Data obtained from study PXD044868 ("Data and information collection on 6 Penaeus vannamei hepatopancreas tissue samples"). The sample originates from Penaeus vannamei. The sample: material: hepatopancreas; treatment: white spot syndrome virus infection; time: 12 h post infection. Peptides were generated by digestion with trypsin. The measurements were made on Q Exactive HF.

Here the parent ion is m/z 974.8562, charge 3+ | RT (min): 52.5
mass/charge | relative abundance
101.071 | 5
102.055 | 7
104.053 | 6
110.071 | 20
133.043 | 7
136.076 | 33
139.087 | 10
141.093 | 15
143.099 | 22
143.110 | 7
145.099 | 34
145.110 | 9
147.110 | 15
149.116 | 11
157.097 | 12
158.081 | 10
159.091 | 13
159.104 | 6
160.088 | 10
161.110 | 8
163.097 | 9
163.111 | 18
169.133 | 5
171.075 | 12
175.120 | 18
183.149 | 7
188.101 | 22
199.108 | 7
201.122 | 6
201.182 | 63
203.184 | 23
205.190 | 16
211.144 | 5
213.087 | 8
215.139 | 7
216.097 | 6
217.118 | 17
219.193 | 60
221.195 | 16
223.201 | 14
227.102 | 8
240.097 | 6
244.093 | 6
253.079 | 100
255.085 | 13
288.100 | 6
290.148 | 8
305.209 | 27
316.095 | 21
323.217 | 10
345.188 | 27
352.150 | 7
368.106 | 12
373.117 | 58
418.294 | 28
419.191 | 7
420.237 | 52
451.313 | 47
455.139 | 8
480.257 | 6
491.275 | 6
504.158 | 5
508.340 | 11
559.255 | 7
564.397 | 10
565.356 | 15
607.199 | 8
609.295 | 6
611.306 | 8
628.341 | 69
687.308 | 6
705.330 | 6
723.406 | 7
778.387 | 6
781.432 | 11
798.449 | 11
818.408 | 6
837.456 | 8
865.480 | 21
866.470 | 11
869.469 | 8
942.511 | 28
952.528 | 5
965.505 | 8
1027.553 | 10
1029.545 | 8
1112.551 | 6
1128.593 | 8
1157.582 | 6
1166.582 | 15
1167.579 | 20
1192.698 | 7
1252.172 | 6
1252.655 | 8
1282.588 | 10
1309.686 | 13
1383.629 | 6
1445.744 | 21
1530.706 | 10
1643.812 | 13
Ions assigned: 451.313 (y1 +K[iTRAQ8plex]); 508.340 (y2 +G); 865.480 (y5 +PEM); 1157.582 (y7 +YE); 1252.172 (y17++); 420.237 (b1 +[iTRAQ8plex]-N[Deamidated]); 491.275 (b2 +A); 778.387 (b5 +ESA); 1029.545 (b13++); 102.055 (E immonium); 104.053 (M immonium); 136.076 (Y immonium)
First choice: [iTRAQ8plex]-N[Deamidated]AESAIEALK[iTRAQ8plex]EYEPEMGK[iTRAQ8plex]
Certainty: uncertain
Other contenders: none
Measured neutral mass: 2921.547 Da